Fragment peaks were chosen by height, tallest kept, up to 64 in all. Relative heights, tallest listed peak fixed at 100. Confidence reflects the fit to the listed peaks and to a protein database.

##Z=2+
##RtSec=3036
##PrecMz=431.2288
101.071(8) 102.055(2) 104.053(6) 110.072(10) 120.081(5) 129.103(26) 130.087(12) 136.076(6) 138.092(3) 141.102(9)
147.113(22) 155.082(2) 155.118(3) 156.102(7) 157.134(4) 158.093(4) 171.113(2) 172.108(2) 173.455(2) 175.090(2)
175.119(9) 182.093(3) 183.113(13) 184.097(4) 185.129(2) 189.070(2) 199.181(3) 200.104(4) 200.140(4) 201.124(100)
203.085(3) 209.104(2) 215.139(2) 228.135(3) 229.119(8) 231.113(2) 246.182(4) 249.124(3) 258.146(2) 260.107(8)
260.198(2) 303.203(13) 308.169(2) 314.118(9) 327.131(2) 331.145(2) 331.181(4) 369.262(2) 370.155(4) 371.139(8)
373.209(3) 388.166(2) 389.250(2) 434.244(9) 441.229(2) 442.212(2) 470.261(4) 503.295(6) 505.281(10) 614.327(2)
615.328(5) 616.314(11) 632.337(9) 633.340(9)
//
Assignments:
m/z 201.124: a2
m/z 129.103: y1-H2O
m/z 147.113: y1
m/z 303.203: y3
m/z 130.087: y1-NH3
m/z 616.314: y6-NH3
m/z 505.281: y5
m/z 434.244: y4
m/z 633.340: y6
m/z 260.107: int(AMG)
m/z 101.071: immonium Q
m/z 229.119: b2
m/z 104.053: immonium M
m/z 246.182: y2
m/z 200.104: int(QA)
m/z 203.085: int(AM)
m/z 189.070: int(MG)
m/z 388.166: int(QAMG)
m/z 172.108: int(QA-CO)
m/z 331.145: int(QAM)
m/z 175.090: int(AM-CO)
Hits: {"DLQAMGVK": "99%"}
Calculated mass: 860.4426 Da; Precursor error: +0.5 ppm; Share of listed intensity explained: 60%; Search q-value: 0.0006; Protein: Fructose-1,6-bisphosphatase (glpX, D5RCD7); Precursor neutral mass: 860.443 Da; Residues the ladder does not order: D1-L2

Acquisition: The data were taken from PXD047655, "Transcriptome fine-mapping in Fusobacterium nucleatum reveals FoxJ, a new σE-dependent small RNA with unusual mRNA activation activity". This sample is of Fusobacterium nucleatum subsp. nucleatum ATCC 23726 origin. enzyme=trypsin. Fragmentation: HCD; instrument: Orbitrap Fusion.